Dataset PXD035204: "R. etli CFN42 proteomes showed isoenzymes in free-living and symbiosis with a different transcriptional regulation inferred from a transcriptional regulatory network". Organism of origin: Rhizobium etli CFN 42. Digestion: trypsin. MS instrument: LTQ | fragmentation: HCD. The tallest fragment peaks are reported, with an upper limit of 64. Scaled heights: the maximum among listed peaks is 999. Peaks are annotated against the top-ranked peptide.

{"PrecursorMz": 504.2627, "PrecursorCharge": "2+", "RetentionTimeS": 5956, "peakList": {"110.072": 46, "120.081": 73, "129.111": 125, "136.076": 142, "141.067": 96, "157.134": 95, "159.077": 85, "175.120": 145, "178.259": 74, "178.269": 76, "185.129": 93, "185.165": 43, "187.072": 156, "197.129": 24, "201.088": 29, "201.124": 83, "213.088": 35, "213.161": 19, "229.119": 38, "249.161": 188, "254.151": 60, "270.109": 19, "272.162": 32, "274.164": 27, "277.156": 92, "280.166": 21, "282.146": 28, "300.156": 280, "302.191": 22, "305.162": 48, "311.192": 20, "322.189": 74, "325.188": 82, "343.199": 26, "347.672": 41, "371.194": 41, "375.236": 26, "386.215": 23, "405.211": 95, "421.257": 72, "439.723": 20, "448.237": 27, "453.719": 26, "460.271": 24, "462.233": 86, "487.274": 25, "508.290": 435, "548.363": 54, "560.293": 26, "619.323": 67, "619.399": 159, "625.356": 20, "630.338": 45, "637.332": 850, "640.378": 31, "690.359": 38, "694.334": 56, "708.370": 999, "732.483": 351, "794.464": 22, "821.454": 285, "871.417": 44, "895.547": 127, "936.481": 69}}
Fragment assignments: y1 +R = 175.120, y2 +F = 322.189, y3 +V = 421.257, y4 +S = 508.290, y5 +E = 637.332, y6 +A = 708.370, y7 +L = 821.454, y8 +D = 936.481, b2 +AD = 187.072, b3 +L = 300.156, b4 +A = 371.194, y2-NH3 = 305.162, y5-H2O = 619.323, y6-H2O = 690.359, b3-H2O = 282.146, a2 = 159.077, a3 = 272.162, a4 = 343.199, LA-CO internal = 157.134, LA internal = 185.129, AE internal = 201.088, DL-CO internal = 201.124, DL internal = 229.119, immonium F = 120.081
Call: ADLAESVFR, very high
Modified residues: none
Calculated monoisotopic mass: 1006.5084 Da
Precursor error: +2.5 ppm
Matched intensity: 62%
Protein match: Integration host factor subunit alpha (ihfA, Q2KA00)
Location: 9-17
Taxon: Rhizobium etli
Precursor neutral mass: 1006.511 Da
Order not fixed by the main ion series: none